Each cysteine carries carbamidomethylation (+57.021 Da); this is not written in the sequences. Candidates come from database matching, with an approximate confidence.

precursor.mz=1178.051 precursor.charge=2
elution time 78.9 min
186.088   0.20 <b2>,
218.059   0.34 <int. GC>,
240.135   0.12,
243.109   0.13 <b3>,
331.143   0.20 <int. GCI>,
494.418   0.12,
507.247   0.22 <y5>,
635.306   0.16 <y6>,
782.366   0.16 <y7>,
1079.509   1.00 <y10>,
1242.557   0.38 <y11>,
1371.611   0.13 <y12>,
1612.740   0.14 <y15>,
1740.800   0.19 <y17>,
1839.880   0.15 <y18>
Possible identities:
- GQGCIVGAGALEYPAEFQGSSEK (firm)
Modifications: only the fixed ones
Elemental formula: C101H155N27O36S
Bonds covered: 11 of 22
Precursor neutral mass: 2354.087 Da
Stretches of unproven order: G1-Q2, C4-I5, G7-A8, G9-L11, P14-E16, G19-K23

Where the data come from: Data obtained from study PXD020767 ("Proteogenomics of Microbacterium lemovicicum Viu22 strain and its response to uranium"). The biological source of the sample is Microbacterium sp. LEw-1055. Conditions of this sample: strain: Viu22. The proteins were cleaved with trypsin. The experiment used Q Exactive HF as its mass spectrometer.